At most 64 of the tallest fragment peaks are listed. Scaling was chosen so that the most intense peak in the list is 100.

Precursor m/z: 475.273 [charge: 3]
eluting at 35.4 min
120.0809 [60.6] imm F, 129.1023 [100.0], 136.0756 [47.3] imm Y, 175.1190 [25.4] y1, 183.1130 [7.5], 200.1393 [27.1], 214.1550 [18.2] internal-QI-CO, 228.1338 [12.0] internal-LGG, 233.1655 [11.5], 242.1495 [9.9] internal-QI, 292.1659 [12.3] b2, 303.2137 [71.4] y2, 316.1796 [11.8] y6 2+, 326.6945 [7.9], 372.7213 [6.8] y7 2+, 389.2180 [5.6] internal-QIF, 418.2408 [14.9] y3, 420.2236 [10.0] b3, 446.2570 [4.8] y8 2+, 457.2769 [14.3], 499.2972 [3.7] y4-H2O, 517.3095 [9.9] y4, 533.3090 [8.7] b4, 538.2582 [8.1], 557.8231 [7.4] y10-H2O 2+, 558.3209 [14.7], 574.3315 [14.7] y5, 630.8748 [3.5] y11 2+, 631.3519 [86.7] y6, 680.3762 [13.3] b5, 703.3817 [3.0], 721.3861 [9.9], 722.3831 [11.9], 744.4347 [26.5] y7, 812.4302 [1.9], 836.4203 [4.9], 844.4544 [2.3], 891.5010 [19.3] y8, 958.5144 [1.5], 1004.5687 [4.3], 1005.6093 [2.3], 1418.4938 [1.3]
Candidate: YKQIFLGGVDKR (prob. 99%)
Formula: C66H106N18O17
Intensity explained: 68%
Cleavages seen: 11 of 11
Protein: ADP/ATP translocase 2 (Slc25a5, P51881)

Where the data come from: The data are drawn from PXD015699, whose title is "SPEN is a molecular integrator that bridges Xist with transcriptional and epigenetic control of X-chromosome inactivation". Organism(s): Mus musculus. enzyme=trypsin. Data were collected with HCD fragmentation on Q Exactive HF-X.